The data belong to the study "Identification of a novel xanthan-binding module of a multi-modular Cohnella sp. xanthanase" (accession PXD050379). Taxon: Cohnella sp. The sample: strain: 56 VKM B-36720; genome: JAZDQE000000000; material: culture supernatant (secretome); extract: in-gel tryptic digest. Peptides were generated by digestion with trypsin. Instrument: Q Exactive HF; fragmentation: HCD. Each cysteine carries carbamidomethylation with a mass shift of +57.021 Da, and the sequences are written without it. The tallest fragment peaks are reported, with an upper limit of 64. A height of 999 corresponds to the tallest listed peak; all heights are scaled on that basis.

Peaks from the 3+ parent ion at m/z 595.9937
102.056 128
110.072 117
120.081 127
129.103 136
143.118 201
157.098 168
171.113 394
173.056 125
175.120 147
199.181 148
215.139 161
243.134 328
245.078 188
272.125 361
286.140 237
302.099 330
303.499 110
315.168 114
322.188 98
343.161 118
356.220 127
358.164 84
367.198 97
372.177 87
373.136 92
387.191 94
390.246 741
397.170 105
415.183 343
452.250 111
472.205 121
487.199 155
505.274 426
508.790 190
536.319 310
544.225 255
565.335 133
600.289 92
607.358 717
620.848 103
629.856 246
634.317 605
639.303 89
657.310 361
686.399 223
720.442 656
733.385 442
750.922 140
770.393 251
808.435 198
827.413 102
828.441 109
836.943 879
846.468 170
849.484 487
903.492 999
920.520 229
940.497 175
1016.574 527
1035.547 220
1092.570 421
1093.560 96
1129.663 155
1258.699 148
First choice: none found
Measured neutral mass: 1784.959 Da